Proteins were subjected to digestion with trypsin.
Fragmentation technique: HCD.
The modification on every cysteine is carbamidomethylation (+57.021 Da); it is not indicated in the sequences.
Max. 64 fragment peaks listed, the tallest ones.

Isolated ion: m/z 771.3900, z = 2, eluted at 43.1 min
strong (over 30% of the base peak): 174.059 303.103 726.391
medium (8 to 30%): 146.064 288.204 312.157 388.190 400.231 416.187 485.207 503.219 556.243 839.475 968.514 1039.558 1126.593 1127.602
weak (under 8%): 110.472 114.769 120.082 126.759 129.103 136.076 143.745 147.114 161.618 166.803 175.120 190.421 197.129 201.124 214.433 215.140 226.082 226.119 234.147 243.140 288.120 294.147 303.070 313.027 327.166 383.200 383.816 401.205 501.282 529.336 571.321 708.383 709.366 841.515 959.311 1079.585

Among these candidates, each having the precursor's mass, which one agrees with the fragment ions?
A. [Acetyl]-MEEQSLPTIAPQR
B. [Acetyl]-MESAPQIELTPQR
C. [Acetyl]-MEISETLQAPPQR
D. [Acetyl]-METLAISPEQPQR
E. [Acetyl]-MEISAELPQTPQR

E = [Acetyl]-MEISAELPQTPQR.

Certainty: almost certain
Ions assigned: 175.120 -> y1 | 400.231 -> y3 | 501.282 -> y4 | 726.391 -> y6 | 839.475 -> y7 | 968.514 -> y8 | 1039.558 -> y9 | 1126.593 -> y10 | 174.059 -> b1 | 303.103 -> b2 | 416.187 -> b3 | 503.219 -> b4 | 708.383 -> y6-H2O | 709.366 -> y6-NH3 | 485.207 -> b4-H2O | 556.243 -> b5-H2O | 146.064 -> a1 | 388.190 -> a3 | 201.124 -> int. IS | 226.119 -> int. PQ | 288.120 -> int. SAE | 327.166 -> int. PQT | 401.205 -> int. EISA | 1127.602 -> y10 isotope